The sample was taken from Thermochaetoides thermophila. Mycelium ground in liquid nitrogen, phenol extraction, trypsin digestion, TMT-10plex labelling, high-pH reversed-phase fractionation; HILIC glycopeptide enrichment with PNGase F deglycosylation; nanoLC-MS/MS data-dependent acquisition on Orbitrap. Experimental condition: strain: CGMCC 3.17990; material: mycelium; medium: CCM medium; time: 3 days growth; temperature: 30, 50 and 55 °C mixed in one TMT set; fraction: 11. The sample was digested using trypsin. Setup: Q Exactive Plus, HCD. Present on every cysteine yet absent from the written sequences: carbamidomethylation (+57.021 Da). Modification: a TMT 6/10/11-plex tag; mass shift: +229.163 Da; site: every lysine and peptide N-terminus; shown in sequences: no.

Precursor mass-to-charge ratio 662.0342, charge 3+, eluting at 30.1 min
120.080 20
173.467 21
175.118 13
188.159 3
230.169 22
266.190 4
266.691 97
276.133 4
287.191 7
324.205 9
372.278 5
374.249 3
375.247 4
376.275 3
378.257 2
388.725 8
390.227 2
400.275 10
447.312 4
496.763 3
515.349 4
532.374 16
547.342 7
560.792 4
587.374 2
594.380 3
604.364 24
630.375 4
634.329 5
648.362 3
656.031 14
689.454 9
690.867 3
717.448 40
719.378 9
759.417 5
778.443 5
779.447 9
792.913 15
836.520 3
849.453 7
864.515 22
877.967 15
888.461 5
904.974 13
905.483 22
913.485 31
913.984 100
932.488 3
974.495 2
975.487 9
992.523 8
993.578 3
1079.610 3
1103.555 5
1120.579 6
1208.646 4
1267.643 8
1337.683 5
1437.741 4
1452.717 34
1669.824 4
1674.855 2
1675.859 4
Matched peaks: 120.080 F immonium | 175.118 y1 | 230.169 cleaved tag | 266.691 y2 2+ | 276.133 int(FQ) | 287.191 b1 | 324.205 y3 2+ | 372.278 a2 | 388.725 y4 2+ | 400.275 b2 | 496.763 y6 2+ | 515.349 y2-NH3 | 532.374 y2 | 547.342 b3 | 560.792 y7 2+ | 604.364 b4 | 630.375 y3-NH3 | 634.329 y8 2+ | 656.031 p-H2O 3+ | 689.454 a5 | 690.867 y9 2+ | 717.448 b5 | 719.378 y10 2+ | 759.417 y4-NH3 | 792.913 y11 2+ | 836.520 a6 | 849.453 y12 2+ | 864.515 b6 | 888.461 y5-NH3 | 905.483 y5 | 975.487 y6-NH3 | 992.523 y6 | 1079.610 b8 | 1103.555 y7-NH3 | 1120.579 y7 | 1208.646 b9 | 1267.643 y8 | 1337.683 b10 | 1437.741 y10 | 1452.717 b11
Best match: GLFGLFQSEEDKR
Assignment confidence: firm, 99%
Calculated monoisotopic mass: 1983.0831 Da
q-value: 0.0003
Source protein: Oxidoreductase-like protein (CTHT_0016700, G0S2C0)
Residues: 2-14
Observed mass: 1983.081 Da
Stretches of unproven order: none